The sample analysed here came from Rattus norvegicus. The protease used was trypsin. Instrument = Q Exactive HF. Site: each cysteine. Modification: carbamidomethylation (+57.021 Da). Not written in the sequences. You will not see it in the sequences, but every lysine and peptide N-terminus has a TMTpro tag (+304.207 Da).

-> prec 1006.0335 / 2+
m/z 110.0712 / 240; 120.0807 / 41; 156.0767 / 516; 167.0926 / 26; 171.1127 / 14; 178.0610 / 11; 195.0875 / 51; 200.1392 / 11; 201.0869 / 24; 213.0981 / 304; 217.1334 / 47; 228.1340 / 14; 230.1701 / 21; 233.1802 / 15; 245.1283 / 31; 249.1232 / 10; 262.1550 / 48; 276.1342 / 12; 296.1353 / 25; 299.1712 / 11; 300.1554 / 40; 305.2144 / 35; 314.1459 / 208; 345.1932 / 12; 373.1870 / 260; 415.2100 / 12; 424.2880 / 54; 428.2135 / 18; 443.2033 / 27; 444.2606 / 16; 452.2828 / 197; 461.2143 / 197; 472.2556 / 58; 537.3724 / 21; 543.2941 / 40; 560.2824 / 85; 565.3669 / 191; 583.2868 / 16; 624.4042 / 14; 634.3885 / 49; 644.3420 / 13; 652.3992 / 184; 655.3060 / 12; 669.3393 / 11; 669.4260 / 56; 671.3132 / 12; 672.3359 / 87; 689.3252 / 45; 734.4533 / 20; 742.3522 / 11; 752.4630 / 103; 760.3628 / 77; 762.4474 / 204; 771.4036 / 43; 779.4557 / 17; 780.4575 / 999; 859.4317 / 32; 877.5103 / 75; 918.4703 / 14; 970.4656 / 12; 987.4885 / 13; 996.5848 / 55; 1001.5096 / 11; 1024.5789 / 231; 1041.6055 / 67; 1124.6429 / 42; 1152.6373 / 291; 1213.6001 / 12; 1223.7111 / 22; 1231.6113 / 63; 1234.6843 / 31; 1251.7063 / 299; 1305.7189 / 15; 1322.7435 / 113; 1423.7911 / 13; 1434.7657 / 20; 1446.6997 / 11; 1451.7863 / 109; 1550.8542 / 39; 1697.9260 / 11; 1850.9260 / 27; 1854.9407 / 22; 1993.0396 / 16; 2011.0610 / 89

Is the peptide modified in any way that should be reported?
No.

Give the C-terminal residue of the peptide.
Histidine (H)

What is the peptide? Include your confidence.
FLSQPFQVAEVFTGH (0.99)

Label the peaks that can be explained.
imm H: 110.0712
imm F: 120.0807
y(1): 156.0767
int. VA: 171.1127
y(2)-18: 195.0875
int. QV-28: 200.1392
int. AE: 201.0869
y(2): 213.0981
int. PF-28: 217.1334
int. QV: 228.1340
int. PF: 245.1283
int. FT: 249.1232
int. FQ: 276.1342
y(3)-18: 296.1353
int. QVA: 299.1712
int. VAE: 300.1554
tag ion: 305.2144
y(3): 314.1459
int. QPF: 373.1870
a(1): 424.2880
int. QVAE: 428.2135
y(4)-18: 443.2033
b(1): 452.2828
y(4): 461.2143
int. PFQV: 472.2556
a(2): 537.3724
int. PFQVA: 543.2941
y(5): 560.2824
b(2): 565.3669
a(3): 624.4042
b(3)-18: 634.3885
b(3): 652.3992
y(6)-18: 671.3132
int. PFQVAE: 672.3359
y(6): 689.3252
y(7)-18: 742.3522
a(4): 752.4630
y(7): 760.3628
b(4)-18: 762.4474
b(4): 780.4575
y(8): 859.4317
b(5): 877.5103
y(9)-17: 970.4656
y(9): 987.4885
a(6): 996.5848
b(6): 1024.5789
a(7): 1124.6429
b(7): 1152.6373
y(11)-18: 1213.6001
a(8): 1223.7111
y(11): 1231.6113
b(8)-17: 1234.6843
b(8): 1251.7063
b(9)-17: 1305.7189
b(9): 1322.7435
a(10): 1423.7911
b(10)-17: 1434.7657
y(13): 1446.6997
b(10): 1451.7863
b(11): 1550.8542
b(12): 1697.9260
parent: 2011.0610

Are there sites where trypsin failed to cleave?
Missed sites: 0.